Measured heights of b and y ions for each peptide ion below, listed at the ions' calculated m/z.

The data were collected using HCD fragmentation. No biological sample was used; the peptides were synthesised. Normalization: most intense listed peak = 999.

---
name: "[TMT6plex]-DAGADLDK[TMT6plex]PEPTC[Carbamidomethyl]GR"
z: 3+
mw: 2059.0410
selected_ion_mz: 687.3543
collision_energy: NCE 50
mz: [175.119,232.140,345.197,392.171,416.234,473.256,493.219,544.293,587.316,590.271,622.848,659.320,719.314,772.404,816.367,887.431]
ab: [450,210,989,150,300,420,60,260,110,809,50,999,50,90,210,340]
annotation: ["y1","y2","b1","y3","b2","b3","y4","b4","y8 2+","y5","b8 2+","b5","y6","b6","y7","b7"]

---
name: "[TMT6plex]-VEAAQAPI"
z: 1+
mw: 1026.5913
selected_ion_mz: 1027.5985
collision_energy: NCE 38
mz: [229.155,300.192,329.239,458.281,529.318,600.355,728.414,799.451]
ab: [200,20,440,929,869,919,999,220]
annotation: ["y2","y3","b1","b2","b3","b4","b5","b6"]

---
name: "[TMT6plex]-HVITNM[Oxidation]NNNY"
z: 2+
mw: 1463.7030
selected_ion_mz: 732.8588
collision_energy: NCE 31
mz: [182.081,296.124,367.229,397.740,410.167,466.298,471.257,528.279,579.382,585.300,642.322,680.429,794.472,941.508,1055.551,1169.594]
ab: [30,50,323,121,20,616,272,111,999,222,81,414,464,202,121,101]
annotation: ["y1","y2","b1","b5 2+","y3","b2","b6 2+","b7 2+","b3","b8 2+","b9 2+","b4","b5","b6","b7","b8"]

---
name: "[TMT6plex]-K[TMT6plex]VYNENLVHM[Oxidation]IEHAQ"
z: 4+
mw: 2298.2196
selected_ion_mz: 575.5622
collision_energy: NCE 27
mz: [147.076,218.114,343.752,355.172,425.284,441.200,482.305,484.215,490.735,519.305,546.826,568.317,597.299,603.848,606.011,649.025,660.390,694.712,709.924,718.391,744.334,881.393,973.034]
ab: [571,428,48,95,48,428,95,48,48,428,285,428,143,951,143,523,999,619,714,333,190,238,48]
annotation: ["y1","y2","b2 2+","y3","b3 2+","y7 2+","b4 2+","y4","y8 2+","b9 3+","b5 2+","b10 3+","y5","b6 2+","b11 3+","b12 3+","b7 2+","b13 3+","b8 2+","b14 3+","y6","y7","b12 2+"]

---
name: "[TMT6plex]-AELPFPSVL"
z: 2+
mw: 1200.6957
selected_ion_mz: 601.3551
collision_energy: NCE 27
mz: [132.102,231.170,318.202,415.255,430.250,543.334,640.387,659.376,787.455,971.540,1070.608]
ab: [20,100,20,320,30,220,50,20,999,100,20]
annotation: ["y1","y2","y3","y4","b2","b3","b4","y6","b5","b7","b8"]

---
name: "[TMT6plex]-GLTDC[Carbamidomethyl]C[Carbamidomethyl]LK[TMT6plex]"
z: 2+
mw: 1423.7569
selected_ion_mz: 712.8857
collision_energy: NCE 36
mz: [287.192,376.276,400.276,489.360,501.323,616.350,649.390,776.381,809.421,924.448,936.412,1025.496,1049.496,1138.580]
ab: [300,539,300,200,190,999,160,160,819,200,300,350,190,90]
annotation: ["b1","y1","b2","y2","b3","b4","y3","b5","y4","y5","b6","y6","b7","y7"]

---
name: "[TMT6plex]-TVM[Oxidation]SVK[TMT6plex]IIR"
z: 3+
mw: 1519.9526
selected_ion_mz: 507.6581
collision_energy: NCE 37
mz: [175.119,288.203,331.218,379.776,401.287,429.310,430.286,472.826,546.344,560.844,577.322,617.386,664.354,673.928,758.545,944.645]
ab: [999,53,263,66,105,342,250,158,92,460,79,158,79,92,53,92]
annotation: ["y1","y2","b1","y4 2+","y3","y5 2+","b2","y6 2+","y7 2+","b6 2+","b3","b7 2+","b4","b8 2+","y4","y6"]

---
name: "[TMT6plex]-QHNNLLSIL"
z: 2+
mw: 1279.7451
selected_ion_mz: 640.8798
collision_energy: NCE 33
mz: [245.186,358.229,362.190,418.732,475.274,495.288,518.790,575.333,609.331,723.374,836.458,949.542,1036.574]
ab: [44,11,812,999,263,55,274,11,33,55,88,66,33]
annotation: ["y2","b1","b4 2+","b5 2+","b6 2+","b2","b7 2+","b8 2+","b3","b4","b5","b6","b7"]

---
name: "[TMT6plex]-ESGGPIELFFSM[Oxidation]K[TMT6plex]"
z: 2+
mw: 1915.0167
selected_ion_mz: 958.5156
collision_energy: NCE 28
mz: [359.213,376.276,446.245,503.266,523.311,560.288,610.343,657.341,707.386,757.412,770.425,899.467,904.480,1012.551,1017.564,1146.607,1159.620,1306.688,1356.744,1393.720,1413.765,1470.786,1540.755,1557.818]
ab: [839,629,400,330,170,599,400,90,40,360,460,999,360,789,370,250,659,509,250,280,110,140,90,310]
annotation: ["b1","y1","b2","b3","y2","b4","y3","b5","y10 2+","y4","b6","b7","y5","b8","y6","y7","b9","b10","y9","b11","y10","y11","b12","y12"]

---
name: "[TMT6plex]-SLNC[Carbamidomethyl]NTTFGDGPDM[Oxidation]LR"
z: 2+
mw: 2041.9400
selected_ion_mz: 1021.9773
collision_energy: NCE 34
mz: [175.119,288.203,317.202,430.286,435.238,544.329,704.340,818.403,876.388,919.451,1020.498,1167.567,1224.588,1339.595,1608.716]
ab: [370,111,444,370,333,259,999,222,74,222,185,148,74,666,74]
annotation: ["y1","y2","b1","b2","y3","b3","y6","b5","y8","b6","b7","b8","b9","y12","b13"]

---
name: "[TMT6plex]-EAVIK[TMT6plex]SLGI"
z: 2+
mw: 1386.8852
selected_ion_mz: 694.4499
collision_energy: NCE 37
mz: [189.123,359.213,430.250,500.334,529.318,543.850,600.392,628.903,642.402,746.497,859.581,958.650,999.660,1029.687]
ab: [20,689,529,719,809,899,999,649,549,460,360,190,30,310]
annotation: ["y2","b1","b2","b5 2+","b3","b6 2+","b7 2+","b8 2+","b4","y5","y6","y7","b5","y8"]

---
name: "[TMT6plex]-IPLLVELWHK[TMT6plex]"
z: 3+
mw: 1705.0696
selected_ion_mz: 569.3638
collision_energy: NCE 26
mz: [257.171,343.254,350.211,376.276,406.753,471.274,513.335,520.808,553.391,577.350,665.908,666.475,682.419,699.414,765.544,812.498,894.586,941.541,1007.670,1040.609,1193.750]
ab: [579,190,410,450,240,90,999,50,80,10,200,270,270,460,190,90,490,70,480,10,160]
annotation: ["y2 2+","b1","y3 2+","y1","y4 2+","y5 2+","y2","y6 2+","b3","y7 2+","b9 2+","b4","y9 2+","y3","b5","y4","b6","y5","b7","y6","b8"]

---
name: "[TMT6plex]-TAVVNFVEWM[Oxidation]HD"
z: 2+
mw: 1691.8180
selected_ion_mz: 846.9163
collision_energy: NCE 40
mz: [271.104,331.218,402.255,418.139,501.323,600.392,714.435,861.503,960.572,1089.614,1275.693]
ab: [909,210,509,70,819,569,999,689,260,370,40]
annotation: ["y2","b1","b2","y3","b3","b4","b5","b6","b7","b8","b9"]

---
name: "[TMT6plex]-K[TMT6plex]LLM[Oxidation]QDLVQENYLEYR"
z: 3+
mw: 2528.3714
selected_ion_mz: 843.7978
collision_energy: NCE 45
mz: [175.119,294.218,338.182,350.760,407.302,467.225,480.819,544.849,580.309,587.428,602.362,658.904,700.512,708.438,743.372,813.596,857.415,986.458,1114.516,1213.585,1326.669,1441.696,1569.754]
ab: [717,630,999,673,695,152,43,43,152,456,369,109,239,43,152,174,326,174,239,152,174,43,22]
annotation: ["y1","b1 2+","y2","b2 2+","b3 2+","y3","b4 2+","b5 2+","y4","b1","b6 2+","b7 2+","b2","b8 2+","y5","b3","y6","y7","y8","y9","y10","y11","y12"]